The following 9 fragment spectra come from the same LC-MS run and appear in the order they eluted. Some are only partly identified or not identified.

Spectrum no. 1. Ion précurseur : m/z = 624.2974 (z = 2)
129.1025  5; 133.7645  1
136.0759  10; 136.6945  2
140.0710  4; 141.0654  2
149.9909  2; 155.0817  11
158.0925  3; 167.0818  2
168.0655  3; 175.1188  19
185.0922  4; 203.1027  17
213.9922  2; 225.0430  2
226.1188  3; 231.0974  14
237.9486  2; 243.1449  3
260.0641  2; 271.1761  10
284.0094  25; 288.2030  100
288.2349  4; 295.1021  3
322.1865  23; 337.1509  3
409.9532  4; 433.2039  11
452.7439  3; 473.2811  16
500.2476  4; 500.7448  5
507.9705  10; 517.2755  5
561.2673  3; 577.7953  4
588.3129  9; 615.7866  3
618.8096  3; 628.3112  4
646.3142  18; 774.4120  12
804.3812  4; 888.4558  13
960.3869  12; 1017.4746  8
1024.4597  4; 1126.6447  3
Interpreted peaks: 288.2030 [y2+], 175.1188 [y1+], 646.3142 [y5+], 203.1027 [a2+], 231.0974 [b2+], 888.4558 [y7+], 774.4120 [y6+], 960.3869 [b8+], 271.1761 [y2-NH3+], 500.7448 [y8-NH3++], 517.2755 [y4+], 500.2476 [y4-NH3+], 628.3112 [y5-H2O+], 158.0925 [y1-NH3+], 243.1449 [int NK], 615.7866 [p-NH3++]
Peptide call: TEENKENDLR
Match confidence: 0.99
Elemental formula: C49H82N16O22
Precursor mass error: +1.0 ppm
Residues the ladder does not order: T1-E2, N7-D8

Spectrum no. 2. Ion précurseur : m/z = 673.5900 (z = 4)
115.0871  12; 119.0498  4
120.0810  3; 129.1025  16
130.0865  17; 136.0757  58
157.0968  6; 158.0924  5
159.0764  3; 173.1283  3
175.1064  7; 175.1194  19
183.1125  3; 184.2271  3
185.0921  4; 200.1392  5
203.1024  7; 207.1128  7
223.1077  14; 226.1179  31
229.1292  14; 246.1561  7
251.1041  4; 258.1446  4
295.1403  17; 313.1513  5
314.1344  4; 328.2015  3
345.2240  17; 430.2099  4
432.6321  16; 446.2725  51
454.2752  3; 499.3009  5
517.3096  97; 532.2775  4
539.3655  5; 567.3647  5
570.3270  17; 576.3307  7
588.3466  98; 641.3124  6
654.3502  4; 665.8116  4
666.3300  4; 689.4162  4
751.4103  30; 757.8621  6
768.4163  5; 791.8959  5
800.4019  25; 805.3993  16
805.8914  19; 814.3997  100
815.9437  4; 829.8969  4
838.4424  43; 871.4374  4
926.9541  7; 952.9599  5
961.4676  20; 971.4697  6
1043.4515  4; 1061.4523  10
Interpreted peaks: 814.3997 [b14++], 588.3466 [y6+], 517.3096 [y5+], 136.0757 [Y immonium], 446.2725 [y4+], 838.4424 [y8+], 226.1179 [int PQ], 751.4103 [y7+], 961.4676 [b17-H2O++], 805.8914 [b14-NH3++], 175.1194 [y1+], 345.2240 [y3+], 295.1403 [int PQS-H2O], 805.3993 [b14-H2O++], 223.1077 [int SY-CO], 229.1292 [y2-NH3+], 175.1064 [a2+], 246.1561 [y2+], 203.1024 [b2+], 926.9541 [b16++], 757.8621 [b13++], 499.3009 [y5-H2O+], 313.1513 [int PQS], 158.0924 [y1-NH3+], 532.2775 [y10++], 665.8116 [b11++], 185.0921 [b2-H2O+], 258.1446 [int KE], 314.1344 [b3-H2O+], 251.1041 [int SY], 328.2015 [y3-NH3+], 454.2752 [int LRPS]
Peptide call: TTEENKENDLRPSLPQSYAATVAR via the M+1 peak
Match confidence: 0.90
Elemental formula: C113H184N34O42
Residues the ladder does not order: E3-R11, P12-S13, P15-Q16

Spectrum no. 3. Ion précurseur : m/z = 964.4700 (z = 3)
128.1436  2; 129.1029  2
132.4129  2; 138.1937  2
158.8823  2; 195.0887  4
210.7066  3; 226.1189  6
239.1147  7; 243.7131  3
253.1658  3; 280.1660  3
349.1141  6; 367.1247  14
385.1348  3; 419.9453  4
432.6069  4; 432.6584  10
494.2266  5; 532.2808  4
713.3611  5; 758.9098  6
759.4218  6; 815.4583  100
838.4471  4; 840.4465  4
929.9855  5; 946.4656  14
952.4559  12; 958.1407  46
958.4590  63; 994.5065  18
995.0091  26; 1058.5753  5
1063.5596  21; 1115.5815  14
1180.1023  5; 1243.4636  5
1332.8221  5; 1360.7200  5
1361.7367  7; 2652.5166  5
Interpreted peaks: 815.4583 [y15++], 958.4590 [p-H2O+++], 995.0091 [y18++ iso1], 1063.5596 [y10+], 994.5065 [y18++], 1115.5815 [y20++], 758.9098 [y14++], 226.1189 [int PQ], 929.9855 [y17++], 1360.7200 [y13+], 1058.5753 [y19++], 1180.1023 [y21++], 532.2808 [y10++], 838.4471 [y8+]
Peptide call: GSGTTEENKENDLRPSLPQSYAATVAR
Match confidence: 0.90
Elemental formula: C120H195N37O46
Precursor mass error: -6.1 ppm
Residues the ladder does not order: G1-E6, N11-D12, P15-L17, P18-Q19, S20-R27

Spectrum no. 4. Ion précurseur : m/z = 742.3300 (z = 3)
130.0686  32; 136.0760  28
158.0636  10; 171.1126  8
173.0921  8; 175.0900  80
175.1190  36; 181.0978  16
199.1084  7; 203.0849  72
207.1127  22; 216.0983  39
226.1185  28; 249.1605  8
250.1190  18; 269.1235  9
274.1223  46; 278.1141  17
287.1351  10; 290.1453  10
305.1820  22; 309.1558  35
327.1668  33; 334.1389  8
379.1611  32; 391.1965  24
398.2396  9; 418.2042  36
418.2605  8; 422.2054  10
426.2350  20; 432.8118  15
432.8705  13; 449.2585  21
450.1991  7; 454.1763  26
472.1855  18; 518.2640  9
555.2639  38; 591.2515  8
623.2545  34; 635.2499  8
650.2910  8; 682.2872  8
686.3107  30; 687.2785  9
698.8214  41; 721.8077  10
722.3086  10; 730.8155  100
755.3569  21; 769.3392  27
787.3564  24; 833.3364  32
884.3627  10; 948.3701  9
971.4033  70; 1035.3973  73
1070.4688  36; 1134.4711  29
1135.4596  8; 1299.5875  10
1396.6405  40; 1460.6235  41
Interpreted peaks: 730.8155 [y12++], 175.0900 [a2+], 1035.3973 [y8+], 203.0849 [b2+], 971.4033 [y8-CH4SO+], 274.1223 [b3+], 698.8214 [y12-CH4SO++], 1460.6235 [y12+], 216.0983 [int TN], 555.2639 [y4+], 418.2042 [y3+], 175.1190 [y1+], 1070.4688 [y9-CH4SO+], 309.1558 [int PTQ-H2O], 623.2545 [y10-NH3++], 327.1668 [int PTQ], 379.1611 [int TNY], 833.3364 [y6+], 686.3107 [y5+], 1134.4711 [y9+], 136.0760 [Y immonium], 769.3392 [y6-CH4SO+], 391.1965 [int NYL], 787.3564 [y13++], 755.3569 [y13-CH4SO++], 426.2350 [int PTQV], 250.1190 [int NY-CO], 472.1855 [b5-NH3+], 278.1141 [int NY], 181.0978 [int PT-H2O], 884.3627 [y7-CH4SO+], 287.1351 [int ATN], 722.3086 [y12-NH3++], 290.1453 [y2+], 721.8077 [y12-H2O++], 269.1235 [int ATN-H2O], 948.3701 [y7+], 650.2910 [y11-CH4SO++], 171.1126 [int PT-CO], 173.0921 [int AT], 682.2872 [y11++], 635.2499 [b6-NH3+], 450.1991 [int ATNY], 199.1084 [int PT]
Peptide call: MAATNYLPTQVSDM(+15.99)MHQDR
Match confidence: 0.90
Also possible: MAATNYLPTQVSDMM(+15.99)HQDR (0.10)
Elemental formula: C91H145N27O32S3
Precursor mass error: -1.3 ppm
Residues the ladder does not order: M1-A2, T4-Y6, T9-Q10

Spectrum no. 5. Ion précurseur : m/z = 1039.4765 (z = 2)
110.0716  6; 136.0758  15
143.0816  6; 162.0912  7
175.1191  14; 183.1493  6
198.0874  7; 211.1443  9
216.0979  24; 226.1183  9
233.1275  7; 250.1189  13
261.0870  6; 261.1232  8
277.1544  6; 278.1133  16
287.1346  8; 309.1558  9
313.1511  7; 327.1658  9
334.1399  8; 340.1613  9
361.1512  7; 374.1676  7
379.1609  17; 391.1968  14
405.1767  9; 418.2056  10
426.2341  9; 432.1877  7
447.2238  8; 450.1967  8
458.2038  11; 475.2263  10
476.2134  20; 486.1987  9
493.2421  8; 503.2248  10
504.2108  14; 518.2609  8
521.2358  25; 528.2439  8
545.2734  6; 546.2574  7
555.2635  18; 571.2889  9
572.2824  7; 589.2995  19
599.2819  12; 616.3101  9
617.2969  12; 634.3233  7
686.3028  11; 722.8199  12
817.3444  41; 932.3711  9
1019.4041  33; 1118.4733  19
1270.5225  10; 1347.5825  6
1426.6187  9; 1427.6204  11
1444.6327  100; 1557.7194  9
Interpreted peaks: 1444.6327 [y12+], 817.3444 [y6+], 1019.4041 [y8+], 521.2358 [b5+], 216.0979 [int TN], 1118.4733 [y9+], 555.2635 [y4+], 379.1609 [int TNY], 278.1133 [int NY], 136.0758 [Y immonium], 391.1968 [int NYL], 175.1191 [y1+], 504.2108 [b5-NH3+], 250.1189 [int NY-CO], 722.8199 [y12++], 617.2969 [b6-NH3+], 1427.6204 [y12-H2O+ iso1], 686.3028 [y5+], 503.2248 [b5-H2O+], 418.2056 [y3+], 1557.7194 [y13+], 226.1183 [b3-H2O+], 1426.6187 [y12-H2O+], 340.1613 [b4-H2O+], 309.1558 [int PTQ-H2O], 932.3711 [y7+], 616.3101 [b6-H2O+], 327.1658 [int PTQ], 426.2341 [int PTQV], 211.1443 [int LP], 450.1967 [int ATNY], 493.2421 [a5+], 287.1346 [int ATN], 634.3233 [b6+], 198.0874 [int TN-H2O], 361.1512 [int TNY-H2O], 183.1493 [int LP-CO], 1347.5825 [y11+], 143.0816 [b2+], 110.0716 [H immonium], 277.1544 [int YL]
Peptide call: AATNYLPTQVSDMMHQDR
Match confidence: 0.99
Elemental formula: C86H136N26O30S2
Precursor mass error: +1.3 ppm
Residues the ladder does not order: T3-Y5, T8-Q9, Q16-D17

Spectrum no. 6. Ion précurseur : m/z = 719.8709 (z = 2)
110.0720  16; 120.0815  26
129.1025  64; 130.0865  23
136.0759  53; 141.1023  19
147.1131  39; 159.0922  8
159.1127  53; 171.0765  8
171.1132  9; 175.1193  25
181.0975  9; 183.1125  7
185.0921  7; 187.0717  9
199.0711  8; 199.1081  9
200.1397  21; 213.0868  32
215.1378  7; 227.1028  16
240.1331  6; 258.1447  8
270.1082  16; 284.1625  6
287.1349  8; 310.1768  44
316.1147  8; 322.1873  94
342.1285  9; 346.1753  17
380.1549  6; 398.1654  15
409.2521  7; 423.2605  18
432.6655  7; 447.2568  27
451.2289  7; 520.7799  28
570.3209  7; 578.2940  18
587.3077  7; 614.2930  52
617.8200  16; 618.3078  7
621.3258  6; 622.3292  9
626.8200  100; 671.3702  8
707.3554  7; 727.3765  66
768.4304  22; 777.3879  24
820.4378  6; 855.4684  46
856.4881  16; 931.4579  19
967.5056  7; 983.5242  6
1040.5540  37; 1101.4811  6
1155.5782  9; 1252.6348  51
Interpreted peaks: 626.8200 [y10++], 322.1873 [y2+], 727.3765 [y5+], 159.1127 [a2+], 136.0759 [Y immonium], 614.2930 [y4+], 1252.6348 [y10+], 855.4684 [y6+], 1040.5540 [y8+], 213.0868 [int PD], 520.7799 [y8++], 120.0815 [F immonium], 175.1193 [y1+], 578.2940 [y9++], 270.1082 [int PDG], 617.8200 [y10-H2O++], 398.1654 [int PDGQ], 1155.5782 [y9+], 451.2289 [y3+], 185.0921 [int PD-CO], 618.3078 [y10-NH3++], 983.5242 [y7+], 284.1625 [b3+]
Peptide call: SVPDGQKLYEFR
Match confidence: 0.99
Elemental formula: C65H99N17O20
Precursor mass error: +1.4 ppm
Residues the ladder does not order: S1-V2

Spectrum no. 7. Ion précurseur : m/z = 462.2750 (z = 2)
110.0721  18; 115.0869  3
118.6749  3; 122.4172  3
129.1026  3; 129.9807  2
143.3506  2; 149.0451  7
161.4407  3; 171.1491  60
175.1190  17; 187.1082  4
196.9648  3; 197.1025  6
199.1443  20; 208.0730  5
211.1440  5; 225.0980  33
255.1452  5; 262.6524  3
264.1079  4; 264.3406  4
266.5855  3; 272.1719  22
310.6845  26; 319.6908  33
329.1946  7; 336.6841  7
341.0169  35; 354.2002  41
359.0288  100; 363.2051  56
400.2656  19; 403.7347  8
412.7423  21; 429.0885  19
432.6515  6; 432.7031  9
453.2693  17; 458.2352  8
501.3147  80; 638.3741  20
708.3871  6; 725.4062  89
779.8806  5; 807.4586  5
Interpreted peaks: 725.4062 [y6+], 501.3147 [y4+], 171.1491 [a2+], 363.2051 [y6++], 354.2002 [y6-H2O++], 225.0980 [int SH], 319.6908 [y5++], 310.6845 [y5-H2O++], 272.1719 [y2+], 412.7423 [y7++], 638.3741 [y5+], 199.1443 [b2+], 400.2656 [y3+], 110.0721 [H immonium], 175.1190 [y1+], 453.2693 [p-H2O++], 403.7347 [y7-H2O++], 197.1025 [int SH-CO], 255.1452 [y2-NH3+], 187.1082 [int VS]
Peptide call: VVSHTKPR
Match confidence: 0.99
Elemental formula: C40H70N14O11
Precursor mass error: +0.6 ppm
Residues the ladder does not order: none

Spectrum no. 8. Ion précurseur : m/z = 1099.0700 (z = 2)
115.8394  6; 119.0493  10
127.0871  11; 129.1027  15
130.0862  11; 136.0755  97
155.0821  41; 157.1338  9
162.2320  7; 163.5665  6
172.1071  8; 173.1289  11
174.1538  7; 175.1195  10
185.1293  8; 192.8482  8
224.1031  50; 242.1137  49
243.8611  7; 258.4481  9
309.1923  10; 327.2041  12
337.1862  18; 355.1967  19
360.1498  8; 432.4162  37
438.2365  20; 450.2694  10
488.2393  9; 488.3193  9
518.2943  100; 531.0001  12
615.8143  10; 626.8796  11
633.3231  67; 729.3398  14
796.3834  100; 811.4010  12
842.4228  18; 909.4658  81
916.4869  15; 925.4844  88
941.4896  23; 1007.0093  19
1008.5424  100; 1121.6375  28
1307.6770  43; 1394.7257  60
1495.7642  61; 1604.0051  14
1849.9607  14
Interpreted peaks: 796.3834 [y7+], 518.2943 [y5+], 1008.5424 [y9+], 136.0755 [Y immonium], 925.4844 [y18++], 909.4658 [y8+], 633.3231 [y6+], 1495.7642 [y14+], 1394.7257 [y13+], 224.1031 [int PGS-H2O], 242.1137 [int PGS], 1307.6770 [y12+], 155.0821 [int PG], 1121.6375 [y10+], 355.1967 [int PGSL], 1007.0093 [y19++], 129.1027 [y1-H2O+], 916.4869 [y18-H2O++], 1849.9607 [y18+], 130.0862 [y1-NH3+], 127.0871 [int PG-CO], 157.1338 [a2+], 185.1293 [b2+]
Peptide call: LAYPGSLTSGEIVLYDGNSLK
Match confidence: 0.99
Elemental formula: C99H157N23O33
Precursor mass error: -2.7 ppm
Residues the ladder does not order: L1-A2, P4-L7, G10-E11, G17-K21

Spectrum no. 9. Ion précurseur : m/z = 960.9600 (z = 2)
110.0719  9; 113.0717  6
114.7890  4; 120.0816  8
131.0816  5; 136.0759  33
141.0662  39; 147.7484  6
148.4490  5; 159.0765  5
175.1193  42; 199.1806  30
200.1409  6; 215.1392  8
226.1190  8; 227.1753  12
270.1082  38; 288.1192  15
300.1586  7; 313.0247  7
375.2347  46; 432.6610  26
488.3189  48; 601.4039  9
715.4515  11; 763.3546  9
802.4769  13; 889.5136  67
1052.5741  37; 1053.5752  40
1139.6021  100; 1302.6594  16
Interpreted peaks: 1139.6021 [y10+], 889.5136 [y8+], 488.3189 [y4+], 375.2347 [y3+], 175.1193 [y1+], 1053.5752 [y9+ iso1], 1052.5741 [y9+], 136.0759 [Y immonium], 199.1806 [int IL-CO], 1302.6594 [y11+], 802.4769 [y7+], 227.1753 [int IL], 715.4515 [y6+], 601.4039 [y5+]
Peptide call: TEIC(+57.02)NYSYSSNILSIR via the M+1 peak
Match confidence: 0.70
Also possible: TEIC(+57.02)N(+0.98)YSYSSNILSIR (0.20)

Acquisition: The sample is from Homo sapiens. Ions fragmented via HCD.